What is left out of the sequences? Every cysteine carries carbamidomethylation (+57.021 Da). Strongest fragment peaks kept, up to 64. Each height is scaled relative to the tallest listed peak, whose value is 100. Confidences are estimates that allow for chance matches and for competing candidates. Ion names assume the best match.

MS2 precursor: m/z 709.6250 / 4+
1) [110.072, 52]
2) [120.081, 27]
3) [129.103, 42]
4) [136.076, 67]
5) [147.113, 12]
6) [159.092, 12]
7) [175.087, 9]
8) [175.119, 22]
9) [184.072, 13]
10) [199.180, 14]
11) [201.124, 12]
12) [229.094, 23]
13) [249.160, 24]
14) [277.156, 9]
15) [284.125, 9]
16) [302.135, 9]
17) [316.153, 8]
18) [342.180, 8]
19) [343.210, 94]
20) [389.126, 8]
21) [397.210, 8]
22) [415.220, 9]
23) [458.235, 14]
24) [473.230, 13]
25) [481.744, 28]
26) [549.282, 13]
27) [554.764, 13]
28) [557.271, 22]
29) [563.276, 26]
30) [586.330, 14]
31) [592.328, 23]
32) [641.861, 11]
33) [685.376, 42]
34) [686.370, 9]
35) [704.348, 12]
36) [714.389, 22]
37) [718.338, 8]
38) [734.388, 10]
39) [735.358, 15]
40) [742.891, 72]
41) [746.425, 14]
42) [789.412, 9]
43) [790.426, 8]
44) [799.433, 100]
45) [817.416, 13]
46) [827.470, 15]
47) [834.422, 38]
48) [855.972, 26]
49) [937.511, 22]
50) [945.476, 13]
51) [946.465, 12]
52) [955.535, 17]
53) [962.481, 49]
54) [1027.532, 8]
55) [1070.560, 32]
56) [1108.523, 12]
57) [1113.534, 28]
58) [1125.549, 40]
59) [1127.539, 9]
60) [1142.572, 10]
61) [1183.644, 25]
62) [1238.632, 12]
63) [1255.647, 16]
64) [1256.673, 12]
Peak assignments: 175.119 is y1, 343.210 is y3, 458.235 is y4, 586.330 is y5, 714.389 is y6, 827.470 is y7, 955.535 is y8, 1070.560 is y9, 1183.644 is y10, 592.328 is y10 2+, 641.861 is y11 2+, 685.376 is y12 2+, 742.891 is y13 2+, 799.433 is y14 2+, 855.972 is y15 2+, 937.511 is y16 2+, 229.094 is b2, 342.180 is b3, 735.358 is b7, 834.422 is b8, 962.481 is b9, 481.744 is b9 2+, 1125.549 is b10, 563.276 is b10 2+, 1238.632 is b11, 790.426 is y14-H2O 2+, 473.230 is b9-NH3 2+, 1108.523 is b10-NH3, 554.764 is b10-NH3 2+, 249.160 is int YI-CO, 277.156 is int YI, 284.125 is int DPA, 302.135 is int DSV, 316.153 is int LDS, 415.220 is int LDSV, 110.072 is imm. H, 136.076 is imm. Y
Shortlist:
1. NNIQHAGVQYILDSVIDQLQKDPAR [0.99]
Precursor mass error: +1.2 ppm | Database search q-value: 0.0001 | Measured neutral mass: 2834.471 Da

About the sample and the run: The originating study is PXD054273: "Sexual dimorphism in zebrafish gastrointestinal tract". Taxon: Danio rerio. Experimental condition: material: gastrointestinal tract. Peptides were produced with trypsin as the protease. Instrument = Q Exactive HF; fragmentation = HCD.